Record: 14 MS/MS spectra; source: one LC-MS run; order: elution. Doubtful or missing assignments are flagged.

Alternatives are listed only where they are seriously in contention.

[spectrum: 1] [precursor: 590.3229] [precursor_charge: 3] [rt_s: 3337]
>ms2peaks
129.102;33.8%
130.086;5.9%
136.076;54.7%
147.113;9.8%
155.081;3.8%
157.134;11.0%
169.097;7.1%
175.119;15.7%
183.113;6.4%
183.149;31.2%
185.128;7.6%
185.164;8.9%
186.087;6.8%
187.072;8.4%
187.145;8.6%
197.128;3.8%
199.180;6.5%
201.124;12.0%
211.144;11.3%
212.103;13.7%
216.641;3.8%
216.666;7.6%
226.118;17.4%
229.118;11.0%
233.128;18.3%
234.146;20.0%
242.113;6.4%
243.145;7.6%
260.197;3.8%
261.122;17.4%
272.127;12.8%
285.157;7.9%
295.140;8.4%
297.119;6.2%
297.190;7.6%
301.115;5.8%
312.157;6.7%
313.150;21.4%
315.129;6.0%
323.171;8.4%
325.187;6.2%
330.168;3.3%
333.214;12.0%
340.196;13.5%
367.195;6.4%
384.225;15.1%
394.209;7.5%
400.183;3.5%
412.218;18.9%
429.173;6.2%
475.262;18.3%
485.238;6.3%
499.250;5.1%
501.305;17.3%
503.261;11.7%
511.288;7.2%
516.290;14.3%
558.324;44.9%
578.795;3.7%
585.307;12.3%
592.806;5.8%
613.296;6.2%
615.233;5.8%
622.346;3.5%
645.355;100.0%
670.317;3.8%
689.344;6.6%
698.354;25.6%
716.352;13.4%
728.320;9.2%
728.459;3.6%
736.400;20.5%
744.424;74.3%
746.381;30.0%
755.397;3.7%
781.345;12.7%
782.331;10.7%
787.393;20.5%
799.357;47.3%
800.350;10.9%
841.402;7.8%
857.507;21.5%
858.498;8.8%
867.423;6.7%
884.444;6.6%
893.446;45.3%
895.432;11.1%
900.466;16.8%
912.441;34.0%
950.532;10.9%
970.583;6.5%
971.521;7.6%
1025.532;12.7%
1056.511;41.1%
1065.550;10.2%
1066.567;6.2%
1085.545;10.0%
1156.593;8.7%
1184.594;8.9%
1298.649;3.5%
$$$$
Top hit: LAN(deam)GQQGEIIVSGPAVSK - 85% or LANGQ(deam)QGEIIVSGPAVSK - 10%
The peaks do not settle the modification site.
PTMs: deamidation on N3; Chemical formula: C76H129N21O27; Share of listed intensity explained: 41%; Source protein: D-alanine--D-alanyl carrier protein ligase (dltA, Q53526); Protein's organism: Streptococcus mutans
Labelled peaks (first sequence): 147.11 y1 +K, 234.15 y2 +S, 333.21 y3 +V, 501.31 y5 +PA, 558.32 y6 +G, 645.36 y7 +S, 744.42 y8 +V, 857.51 y9 +I, 970.58 y10 +I, 185.13 b2 +LA, 485.24 b5 +N(deam)GQ, 613.30 b6 +Q, 670.32 b7 +G, 799.36 b8 +E, 912.44 b9 +I, 1025.53 b10 +I, 129.10 y1-H2O, 130.09 y1-NH3, 781.35 b8-H2O, 782.33 b8-NH3, 157.13 a2, 884.44 a9, 226.12 int(GPA), 242.11 int(SGP), 297.12 int(QGE-H2O), 301.12 int(N(deam)GQ), 313.15 int(SGPA), 315.13 int(QGE), 325.19 int(GPAV), 429.17 int(N(deam)GQQ)

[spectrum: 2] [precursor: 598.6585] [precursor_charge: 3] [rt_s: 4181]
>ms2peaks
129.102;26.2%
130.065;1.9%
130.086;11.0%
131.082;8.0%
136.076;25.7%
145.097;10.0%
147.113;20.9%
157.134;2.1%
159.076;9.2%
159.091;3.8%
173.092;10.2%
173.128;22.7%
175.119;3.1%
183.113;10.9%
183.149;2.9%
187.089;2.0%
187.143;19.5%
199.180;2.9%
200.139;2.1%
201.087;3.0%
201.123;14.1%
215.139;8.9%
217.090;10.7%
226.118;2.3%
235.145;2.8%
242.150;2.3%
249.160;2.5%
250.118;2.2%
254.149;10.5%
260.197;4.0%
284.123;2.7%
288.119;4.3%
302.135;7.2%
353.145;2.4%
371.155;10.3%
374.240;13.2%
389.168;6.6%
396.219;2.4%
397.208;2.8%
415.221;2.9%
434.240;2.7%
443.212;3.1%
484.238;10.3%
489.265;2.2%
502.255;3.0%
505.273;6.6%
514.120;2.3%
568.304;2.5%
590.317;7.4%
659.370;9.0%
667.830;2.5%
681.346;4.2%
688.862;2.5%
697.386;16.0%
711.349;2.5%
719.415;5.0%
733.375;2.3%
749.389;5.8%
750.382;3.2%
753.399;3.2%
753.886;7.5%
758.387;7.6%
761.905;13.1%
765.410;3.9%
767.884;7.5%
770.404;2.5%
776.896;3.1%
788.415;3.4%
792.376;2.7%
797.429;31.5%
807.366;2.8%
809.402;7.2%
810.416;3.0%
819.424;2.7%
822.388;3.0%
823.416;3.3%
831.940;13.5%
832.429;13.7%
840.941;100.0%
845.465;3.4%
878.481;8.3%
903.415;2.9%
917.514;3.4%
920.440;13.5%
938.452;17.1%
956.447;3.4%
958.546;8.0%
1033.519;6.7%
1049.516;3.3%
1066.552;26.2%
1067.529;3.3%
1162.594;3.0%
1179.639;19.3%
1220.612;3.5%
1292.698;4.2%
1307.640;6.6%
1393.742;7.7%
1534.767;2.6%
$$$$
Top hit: ISAETIIKEQGLDNLK with a sodium ion in place of a proton (+21.982 Da) (unlocalised) - 90%
Labelled peaks: 147.11 y1 +K, 260.20 y2 +L, 374.24 y3 +N, 489.27 y4 +D, 659.37 y6 +GL, 938.45 y8 +E(na)Q, 1066.55 y9 +K, 1179.64 y10 +I, 590.32 y10(2+), 1292.70 y11 +I, 1393.74 y12 +T, 697.39 y12(2+), 761.91 y13(2+) +E, 797.43 y14(2+) +A, 840.94 y15(2+) +S, 201.12 b2 +IS, 502.26 b5 +AET, 568.30 b10(2+), 1534.77 b14, 767.88 b14(2+), 129.10 y1-H2O, 130.09 y1-NH3, 770.40 y7-NH3, 920.44 y8-H2O, 1049.52 y9-NH3, 1162.59 y10-NH3, 688.86 y12-NH3(2+), 753.40 y13-NH3(2+), 788.42 y14-H2O(2+), 831.94 y15-H2O(2+), 832.43 y15-NH3(2+), 183.11 b2-H2O, 254.15 b3-H2O, 484.24 b5-H2O, 173.13 a2, 131.08 int(SA-CO), 159.08 int(SA), 173.09 int(AE-CO), 187.14 int(TI-CO), 201.09 int(AE), 215.14 int(TI), 284.12 int(AET-H2O), 288.12 int(SAE), 302.14 int(AET), 389.17 int(SAET), 415.22 int(AETI)

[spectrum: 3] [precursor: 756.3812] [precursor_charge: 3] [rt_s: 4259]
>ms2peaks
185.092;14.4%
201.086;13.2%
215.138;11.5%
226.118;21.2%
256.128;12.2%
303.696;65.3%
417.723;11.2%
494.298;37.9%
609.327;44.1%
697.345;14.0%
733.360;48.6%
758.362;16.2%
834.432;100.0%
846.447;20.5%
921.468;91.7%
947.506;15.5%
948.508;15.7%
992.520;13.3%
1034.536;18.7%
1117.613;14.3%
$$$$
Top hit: VRDYAQIMGDGLIDDKITDK isolated at M+1 - 90%
PTMs: none; Chemical formula: C97H160N26O34S; Share of listed intensity explained: 19%; Source protein: Holliday junction branch migration complex subunit RuvB (ruvB, Q8DWI4); Protein's organism: Streptococcus mutans
Labelled peaks: 947.51 y8, 1117.61 y10 +GL, 733.36 b6, 846.45 b7 +I, 948.51 y8+i

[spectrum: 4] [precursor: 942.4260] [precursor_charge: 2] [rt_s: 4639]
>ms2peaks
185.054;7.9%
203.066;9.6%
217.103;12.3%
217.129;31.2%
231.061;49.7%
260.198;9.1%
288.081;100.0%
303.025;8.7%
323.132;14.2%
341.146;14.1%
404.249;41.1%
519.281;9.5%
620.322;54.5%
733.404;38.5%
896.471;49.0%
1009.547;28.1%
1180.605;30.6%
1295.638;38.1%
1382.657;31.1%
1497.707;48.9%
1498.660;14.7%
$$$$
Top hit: DDGVDSN(deam)GNLYITDGSLK - 98%
PTMs: deamidation on N7; Chemical formula: C78H122N20O34; Share of listed intensity explained: 84%; Source protein: Carbohydrate-binding domain-containing protein (IGS65_007965, A0AAX1K1I4); Protein's organism: Streptococcus mutans
Labelled peaks: 260.20 y2 +LK, 404.25 y4 +GS, 519.28 y5 +D, 620.32 y6 +T, 733.40 y7 +I, 896.47 y8 +Y, 1009.55 y9 +L, 1180.61 y11 +GN, 1295.64 y12 +N(deam), 1382.66 y13 +S, 1497.71 y14 +D, 231.06 b2 +DD, 288.08 b3 +G, 203.07 a2

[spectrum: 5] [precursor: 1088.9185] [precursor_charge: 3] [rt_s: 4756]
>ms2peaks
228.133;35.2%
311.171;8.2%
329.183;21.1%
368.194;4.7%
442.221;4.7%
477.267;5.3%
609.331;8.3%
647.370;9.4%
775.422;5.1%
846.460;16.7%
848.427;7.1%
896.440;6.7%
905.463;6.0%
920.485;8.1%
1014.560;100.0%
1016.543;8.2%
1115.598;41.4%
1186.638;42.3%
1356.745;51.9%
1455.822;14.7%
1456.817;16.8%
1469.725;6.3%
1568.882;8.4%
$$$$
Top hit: VQTMSQTLVNHKNDVLVGIATPAAQGLASATK isolated at M+1 - 80% or VQTMSQTLVNHKN(deam)DVLVGIATPAAQGLASATK - 5%
The extra dalton could be deamidation or an isotope peak.
Source protein: ABC transporter substrate-binding protein (IGS65_001420, A0AAX1K2Z9); Protein's organism: Streptococcus mutans
Labelled peaks (first sequence): 477.27 y5, 647.37 y7 +GL, 775.42 y8 +Q, 846.46 y9 +A, 1014.56 y11 +PA, 1115.60 y12 +T, 1186.64 y13 +A, 1356.75 y15 +GI, 1455.82 y16 +V, 1568.88 y17 +L, 228.13 b2 +VQ, 329.18 b3 +T, 848.43 b15(2+), 311.17 b3-H2O, 442.22 b4-H2O, 896.44 b16-NH3(2+), 368.19 int(PAAQ), 1456.82 y16+i

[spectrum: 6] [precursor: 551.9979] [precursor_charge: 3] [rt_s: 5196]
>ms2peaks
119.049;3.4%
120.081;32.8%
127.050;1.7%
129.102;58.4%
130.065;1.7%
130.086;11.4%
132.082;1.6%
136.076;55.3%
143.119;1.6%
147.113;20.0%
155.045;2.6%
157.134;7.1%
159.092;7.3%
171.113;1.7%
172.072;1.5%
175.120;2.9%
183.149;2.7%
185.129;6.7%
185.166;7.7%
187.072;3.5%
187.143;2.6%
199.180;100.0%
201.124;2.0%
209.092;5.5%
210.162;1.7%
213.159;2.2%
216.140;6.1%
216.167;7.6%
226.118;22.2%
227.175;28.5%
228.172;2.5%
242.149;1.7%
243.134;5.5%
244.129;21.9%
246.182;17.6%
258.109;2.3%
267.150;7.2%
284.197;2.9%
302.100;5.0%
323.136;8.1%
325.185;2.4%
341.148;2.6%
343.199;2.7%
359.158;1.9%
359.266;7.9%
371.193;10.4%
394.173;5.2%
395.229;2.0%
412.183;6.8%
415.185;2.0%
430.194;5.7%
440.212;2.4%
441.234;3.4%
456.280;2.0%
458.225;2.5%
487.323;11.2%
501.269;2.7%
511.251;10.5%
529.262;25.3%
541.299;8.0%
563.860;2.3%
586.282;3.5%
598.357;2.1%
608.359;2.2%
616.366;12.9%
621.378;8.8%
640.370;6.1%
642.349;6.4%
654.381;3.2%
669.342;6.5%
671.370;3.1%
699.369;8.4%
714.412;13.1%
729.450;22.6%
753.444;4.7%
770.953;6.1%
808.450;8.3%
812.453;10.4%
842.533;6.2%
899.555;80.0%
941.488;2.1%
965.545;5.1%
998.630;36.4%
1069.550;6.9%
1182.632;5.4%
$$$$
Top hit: no peptide assigned

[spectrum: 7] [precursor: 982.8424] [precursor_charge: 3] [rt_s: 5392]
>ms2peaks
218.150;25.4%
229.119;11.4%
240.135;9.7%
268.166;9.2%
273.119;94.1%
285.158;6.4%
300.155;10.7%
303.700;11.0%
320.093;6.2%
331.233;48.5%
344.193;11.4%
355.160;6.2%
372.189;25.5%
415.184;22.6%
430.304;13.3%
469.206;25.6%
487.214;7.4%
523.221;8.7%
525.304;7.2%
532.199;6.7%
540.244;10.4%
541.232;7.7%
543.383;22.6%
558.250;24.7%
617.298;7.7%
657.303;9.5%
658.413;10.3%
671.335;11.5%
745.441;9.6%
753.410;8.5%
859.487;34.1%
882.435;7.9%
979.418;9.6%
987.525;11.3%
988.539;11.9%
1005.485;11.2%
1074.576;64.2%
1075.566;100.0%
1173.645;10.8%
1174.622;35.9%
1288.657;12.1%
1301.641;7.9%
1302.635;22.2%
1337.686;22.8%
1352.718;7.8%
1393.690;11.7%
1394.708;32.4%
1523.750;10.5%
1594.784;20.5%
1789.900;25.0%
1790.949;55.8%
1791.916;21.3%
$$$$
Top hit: SGQVDAIDLEKPVAEGYVSQ(deam)NSDLVLAK - 95%
PTMs: deamidation on Q20; Chemical formula: C128H208N32O47; Share of listed intensity explained: 72%; Source protein: Transporter substrate-binding domain-containing protein (IGS65_004040, A0AAX1K640); Protein's organism: Streptococcus mutans
Labelled peaks: 218.15 y2 +AK, 331.23 y3 +L, 430.30 y4 +V, 543.38 y5 +L, 658.41 y6 +D, 745.44 y7 +S, 859.49 y8 +N, 988.54 y9 +Q(deam), 1075.57 y10 +S, 1174.62 y11 +V, 1337.69 y12 +Y, 1394.71 y13 +G, 1523.75 y14 +E, 1594.78 y15 +A, 1790.95 y17 +PV, 273.12 b3 +SGQ, 372.19 b4 +V, 487.21 b5 +D, 558.25 b6 +A, 671.34 b7 +I, 1352.72 b13, 355.16 b4-NH3, 469.21 b5-H2O, 540.24 b6-H2O, 541.23 b6-NH3, 882.44 b9-NH3, 344.19 a4, 229.12 int(ID), 268.17 int(PVA), 300.16 int(DAI), 415.18 int(DAID)

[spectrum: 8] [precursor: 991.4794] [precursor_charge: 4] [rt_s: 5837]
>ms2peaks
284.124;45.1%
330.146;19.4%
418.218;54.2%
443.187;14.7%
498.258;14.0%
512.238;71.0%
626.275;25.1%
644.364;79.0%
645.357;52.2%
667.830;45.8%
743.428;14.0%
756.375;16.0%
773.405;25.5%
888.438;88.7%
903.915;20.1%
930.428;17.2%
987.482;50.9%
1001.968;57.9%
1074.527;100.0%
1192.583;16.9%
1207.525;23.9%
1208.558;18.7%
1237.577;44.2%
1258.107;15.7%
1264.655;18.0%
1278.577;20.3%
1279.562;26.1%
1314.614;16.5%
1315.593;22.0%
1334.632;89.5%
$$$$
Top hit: WSREEEINYAKEN(deam)GVPVPADLDNPYSVDQNLWGR isolated at M+1 - 85%
PTMs: deamidation on N13; Chemical formula: C175H257N47O59; Share of listed intensity explained: 71%; Source protein: Argininosuccinate synthase (argG, Q8CWZ0); Protein's organism: Streptococcus mutans
Labelled peaks: 418.22 y3 +WGR, 645.36 y5 +NL, 773.41 y6 +Q, 888.44 y7 +D, 987.48 y8 +V, 1074.53 y9 +S, 1237.58 y10 +Y, 1334.63 y11 +P, 667.83 y11(2+), 930.43 b7, 1207.53 b9 +NY, 1278.58 b10 +A, 903.92 b15(2+), 1001.97 b17(2+) +PV, 1314.61 b23(2+), 756.38 y6-NH3, 284.12 int(PAD), 626.28 int(PADLDN)

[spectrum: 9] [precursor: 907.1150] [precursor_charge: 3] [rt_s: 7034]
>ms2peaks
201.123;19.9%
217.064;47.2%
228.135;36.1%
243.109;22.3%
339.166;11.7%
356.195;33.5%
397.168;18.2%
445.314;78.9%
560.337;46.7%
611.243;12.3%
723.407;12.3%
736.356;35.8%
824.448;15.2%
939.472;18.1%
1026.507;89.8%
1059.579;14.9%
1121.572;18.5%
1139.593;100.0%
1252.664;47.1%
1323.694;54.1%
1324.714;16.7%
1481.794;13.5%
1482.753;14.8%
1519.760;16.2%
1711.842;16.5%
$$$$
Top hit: LNQMSTFWTESAAILSDTYN(deam)GKIK - 95%
PTMs: deamidation on N20; Chemical formula: C121H187N29O40S; Share of listed intensity explained: 78%; Source protein: Maltose/maltodextrin ABC transporter, sugar-binding protein MalX (malX, Q8DT28); Protein's organism: Streptococcus mutans
Labelled peaks: 445.31 y4, 560.34 y5 +N(deam), 723.41 y6 +Y, 824.45 y7 +T, 939.47 y8 +D, 1026.51 y9 +S, 1139.59 y10 +L, 1252.66 y11 +I, 1323.69 y12 +A, 1481.79 y14 +SA, 1711.84 y16 +TE, 228.14 b2 +LN, 356.20 b3 +Q, 1121.57 y10-H2O, 339.17 b3-NH3, 201.12 int(LS), 243.11 int(NQ)

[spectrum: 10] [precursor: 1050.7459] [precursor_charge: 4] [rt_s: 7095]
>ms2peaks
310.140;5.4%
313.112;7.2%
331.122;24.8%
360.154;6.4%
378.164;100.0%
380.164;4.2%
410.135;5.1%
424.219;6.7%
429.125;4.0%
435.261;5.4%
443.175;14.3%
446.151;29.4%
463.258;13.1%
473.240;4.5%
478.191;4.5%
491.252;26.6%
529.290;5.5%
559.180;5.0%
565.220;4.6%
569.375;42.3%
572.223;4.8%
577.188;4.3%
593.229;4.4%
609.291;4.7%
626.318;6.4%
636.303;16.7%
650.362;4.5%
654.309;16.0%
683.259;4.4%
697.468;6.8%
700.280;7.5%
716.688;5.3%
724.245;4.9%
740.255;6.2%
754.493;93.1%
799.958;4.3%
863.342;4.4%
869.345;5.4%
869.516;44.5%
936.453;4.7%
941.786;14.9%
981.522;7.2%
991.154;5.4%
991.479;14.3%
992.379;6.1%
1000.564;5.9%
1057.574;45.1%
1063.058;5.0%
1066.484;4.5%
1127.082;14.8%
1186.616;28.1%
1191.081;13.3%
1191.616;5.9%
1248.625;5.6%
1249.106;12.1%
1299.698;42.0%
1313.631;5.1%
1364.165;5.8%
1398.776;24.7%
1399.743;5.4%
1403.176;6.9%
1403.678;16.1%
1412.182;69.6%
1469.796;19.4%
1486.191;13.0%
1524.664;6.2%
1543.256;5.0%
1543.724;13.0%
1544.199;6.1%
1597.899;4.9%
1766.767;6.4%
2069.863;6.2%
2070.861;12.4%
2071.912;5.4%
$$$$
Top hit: TEFLYMDSQDFPTEDEQYEAYKAVLEGMN(deam)GKPVVVR - 90%
PTMs: deamidation on N29; Chemical formula: C187H279N43O63S2; Share of listed intensity explained: 74%; Source protein: Phosphoenolpyruvate-protein phosphotransferase (ptsI, P45595); Protein's organism: Streptococcus mutans
Labelled peaks: 569.38 y5, 697.47 y6 +K, 754.49 y7 +G, 869.52 y8 +N(deam), 435.26 y8(2+), 1000.56 y9 +M, 1057.57 y10 +G, 529.29 y10(2+), 1186.62 y11 +E, 1299.70 y12 +L, 650.36 y12(2+), 1398.78 y13 +V, 1469.80 y14 +A, 1597.90 y15 +K, 1248.63 y22(2+), 1412.18 y25(2+) +PTE, 941.79 y25(3+), 1543.26 y27(2+) +DF, 378.16 b3 +TEF, 491.25 b4 +L, 654.31 b5 +Y, 1403.18 y25-H2O(2+), 1403.68 y25-NH3(2+), 360.15 b3-H2O, 473.24 b4-H2O, 636.30 b5-H2O, 626.32 a5, 313.11 int(DSQ-H2O), 331.12 int(DSQ), 410.14 int(YMD), 424.22 int(FLY), 443.18 int(PTED), 446.15 int(DSQD), 478.19 int(SQDF), 700.28 int(PTEDEQ)

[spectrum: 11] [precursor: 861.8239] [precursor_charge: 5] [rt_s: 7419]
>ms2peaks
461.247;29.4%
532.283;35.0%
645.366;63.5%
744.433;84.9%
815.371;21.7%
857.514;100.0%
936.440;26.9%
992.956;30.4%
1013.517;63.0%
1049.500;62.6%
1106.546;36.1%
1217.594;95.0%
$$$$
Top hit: RGAGMGGGNDEREQTLNQLLIEMDGFEGNENIIVIAATNR isolated at M+2 - 50%
Labelled peaks: 461.25 y4, 532.28 y5 +A, 645.37 y6 +I, 744.43 y7 +V, 857.51 y8 +I, 815.37 b16(2+), 936.44 b18(2+) +NQ, 992.96 b19(2+) +L, 1049.50 b20(2+) +L

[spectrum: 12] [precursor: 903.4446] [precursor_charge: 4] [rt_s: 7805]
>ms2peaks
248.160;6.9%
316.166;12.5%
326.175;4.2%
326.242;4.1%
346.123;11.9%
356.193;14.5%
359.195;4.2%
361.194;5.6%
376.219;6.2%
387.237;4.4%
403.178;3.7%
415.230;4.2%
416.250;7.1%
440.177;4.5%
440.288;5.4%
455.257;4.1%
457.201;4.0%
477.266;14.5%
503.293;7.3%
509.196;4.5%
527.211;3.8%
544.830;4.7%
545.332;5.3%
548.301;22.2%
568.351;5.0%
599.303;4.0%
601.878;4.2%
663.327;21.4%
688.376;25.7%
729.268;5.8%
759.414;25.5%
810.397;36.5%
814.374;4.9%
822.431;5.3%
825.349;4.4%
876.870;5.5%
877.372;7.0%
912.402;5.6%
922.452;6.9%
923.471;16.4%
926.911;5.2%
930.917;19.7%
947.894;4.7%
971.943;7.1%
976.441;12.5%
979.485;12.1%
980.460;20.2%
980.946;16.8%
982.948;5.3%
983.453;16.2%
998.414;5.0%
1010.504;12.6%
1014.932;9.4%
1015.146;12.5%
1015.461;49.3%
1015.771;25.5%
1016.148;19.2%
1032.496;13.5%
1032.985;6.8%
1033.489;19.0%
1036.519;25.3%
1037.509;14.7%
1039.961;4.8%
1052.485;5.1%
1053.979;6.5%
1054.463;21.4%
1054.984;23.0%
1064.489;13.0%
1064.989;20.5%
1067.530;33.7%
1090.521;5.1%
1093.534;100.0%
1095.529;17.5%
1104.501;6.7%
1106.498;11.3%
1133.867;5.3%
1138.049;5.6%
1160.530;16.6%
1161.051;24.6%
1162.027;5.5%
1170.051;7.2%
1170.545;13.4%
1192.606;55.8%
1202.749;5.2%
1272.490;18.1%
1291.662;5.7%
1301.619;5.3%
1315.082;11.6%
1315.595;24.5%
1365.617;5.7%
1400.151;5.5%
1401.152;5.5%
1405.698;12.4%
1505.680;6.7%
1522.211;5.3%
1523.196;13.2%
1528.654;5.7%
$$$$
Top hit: LVINQPFAVTSTEGSYDVFVNVVGGGYAGQSGAIR + a potassium ion in place of a proton (+37.956 Da) (site open) - 40%
Labelled peaks: 503.29 y5, 688.38 y7 +GQ, 759.41 y8 +A, 979.49 y10 +GY, 1036.52 y11 +G, 1093.53 y12 +G, 1192.61 y13 +V, 1291.66 y14 +V, 1405.70 y15 +N, 1170.55 y23(2+), 1315.08 y26(2+) +TST, 1400.15 y28(2+) +AV, 1522.21 y30(2+) +PF, 326.24 b3 +LVI, 440.29 b4 +N, 568.35 b5 +Q, 1162.03 y23-NH3(2+), 316.17 int(PFA), 356.19 int(INQ), 359.20 int(AVTS), 415.23 int(PFAV), 455.26 int(VINQ), 1315.60 y26(2+)+i

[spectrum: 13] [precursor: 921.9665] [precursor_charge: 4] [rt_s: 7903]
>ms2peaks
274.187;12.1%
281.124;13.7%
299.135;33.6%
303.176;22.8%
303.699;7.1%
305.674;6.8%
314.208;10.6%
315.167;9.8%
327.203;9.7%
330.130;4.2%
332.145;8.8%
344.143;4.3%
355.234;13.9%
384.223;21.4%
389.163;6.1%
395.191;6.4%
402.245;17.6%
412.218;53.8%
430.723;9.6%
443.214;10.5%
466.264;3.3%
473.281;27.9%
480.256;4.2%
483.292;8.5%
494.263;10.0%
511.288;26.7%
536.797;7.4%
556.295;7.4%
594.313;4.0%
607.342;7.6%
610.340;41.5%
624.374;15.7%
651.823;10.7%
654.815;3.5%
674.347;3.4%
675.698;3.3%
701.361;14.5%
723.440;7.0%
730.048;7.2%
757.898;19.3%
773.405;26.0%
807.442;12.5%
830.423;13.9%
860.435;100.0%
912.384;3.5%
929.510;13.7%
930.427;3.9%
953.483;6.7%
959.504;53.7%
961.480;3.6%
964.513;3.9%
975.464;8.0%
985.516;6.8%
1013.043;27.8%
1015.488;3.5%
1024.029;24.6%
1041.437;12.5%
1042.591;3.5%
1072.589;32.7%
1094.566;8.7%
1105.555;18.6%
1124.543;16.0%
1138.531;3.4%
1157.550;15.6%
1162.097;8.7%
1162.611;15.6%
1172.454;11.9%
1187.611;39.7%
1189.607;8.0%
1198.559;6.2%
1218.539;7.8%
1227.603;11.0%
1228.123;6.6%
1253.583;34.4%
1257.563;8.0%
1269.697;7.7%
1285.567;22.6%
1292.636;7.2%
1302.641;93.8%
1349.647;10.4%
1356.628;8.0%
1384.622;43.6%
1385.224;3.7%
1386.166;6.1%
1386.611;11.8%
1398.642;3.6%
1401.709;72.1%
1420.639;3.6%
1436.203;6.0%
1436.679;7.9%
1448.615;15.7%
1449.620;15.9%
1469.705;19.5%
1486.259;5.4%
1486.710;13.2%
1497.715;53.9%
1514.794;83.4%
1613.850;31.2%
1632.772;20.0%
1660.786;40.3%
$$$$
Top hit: VITETGLTTADEMLYPSNLVLVDDLVSYHAVGAR plus a sodium ion in place of a proton (+21.982 Da), site not determined - 90%
Source protein: Phospho-2-dehydro-3-deoxyheptonate aldolase (IGS65_009270, A0AAX1K274); Protein's organism: Streptococcus mutans
Labelled peaks: 303.18 y3 +GAR, 402.25 y4 +V, 473.28 y5 +A, 610.34 y6 +H, 305.67 y6(2+), 773.41 y7 +Y, 860.44 y8 +S, 430.72 y8(2+), 959.50 y9 +V, 480.26 y9(2+), 1072.59 y10 +L, 536.80 y10(2+), 1187.61 y11 +D, 594.31 y11(2+), 1302.64 y12 +D, 651.82 y12(2+), 1401.71 y13 +V, 701.36 y13(2+), 1514.79 y14 +L, 757.90 y14(2+), 1613.85 y15 +V, 807.44 y15(2+), 964.51 y18(2+) +SNL, 1013.04 y19(2+) +P, 675.70 y19(3+), 1094.57 y20(2+) +Y, 730.05 y20(3+), 1349.65 y24(2+), 314.21 b3 +VIT, 1124.54 b11, 1253.58 b12 +E, 1384.62 b13 +M, 1497.72 b14 +L, 1660.79 b15 +Y, 1356.63 a13, 1469.71 a14, 1632.77 a15, 281.12 int(PSN-H2O), 299.14 int(PSN), 315.17 int(SNL), 327.20 int(NLV), 330.13 int(VDD), 332.15 int(TET), 344.14 int(DDL), 389.16 int(TETG), 412.22 int(PSNL), 443.21 int(LVDD), 511.29 int(PSNLV), 624.37 int(PSNLVL)

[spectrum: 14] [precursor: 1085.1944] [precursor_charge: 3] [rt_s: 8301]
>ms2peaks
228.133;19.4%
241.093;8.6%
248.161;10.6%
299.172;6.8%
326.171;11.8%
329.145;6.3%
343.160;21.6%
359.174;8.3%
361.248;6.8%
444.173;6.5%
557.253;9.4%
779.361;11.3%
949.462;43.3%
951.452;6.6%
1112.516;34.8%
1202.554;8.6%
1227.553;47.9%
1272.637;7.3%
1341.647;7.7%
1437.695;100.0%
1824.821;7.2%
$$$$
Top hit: INDVDLSSINMIINGSEPIDYGLC(cam)EELTK isolated at M+1 - 80% or INDVDLSSINMIIN(deam)GSEPIDYGLC(cam)EELTK - 5%
The extra dalton could be deamidation or an isotope peak.
Source protein: Peptide synthetase (SMU_1345c, Q8DTJ2); Protein's organism: Streptococcus mutans
Labelled peaks (first sequence): 248.16 y2 +TK, 361.25 y3 +L, 779.36 y6 +C(cam)EE, 949.46 y8 +GL, 1112.52 y9 +Y, 1227.55 y10 +D, 1437.70 y12 +PI, 1824.82 y16, 228.13 b2 +IN, 343.16 b3 +D, 557.25 b5 +VD, 1202.55 b11, 326.17 int(PID), 329.15 int(NDV), 359.17 int(INM), 444.17 int(NDVD)

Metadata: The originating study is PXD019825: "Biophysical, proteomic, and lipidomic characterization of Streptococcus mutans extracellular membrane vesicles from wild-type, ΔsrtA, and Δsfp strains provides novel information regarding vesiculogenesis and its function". The sample is from Streptococcus mutans serotype C. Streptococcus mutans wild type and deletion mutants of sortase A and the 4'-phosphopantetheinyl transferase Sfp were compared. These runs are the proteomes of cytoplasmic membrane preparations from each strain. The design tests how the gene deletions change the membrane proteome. Conditions of this sample: material: cytoplasmic membrane; medium: Terleckyj defined medium; genotype: srtA deletion. The enzyme used for digestion was trypsin. Run on Q Exactive HF.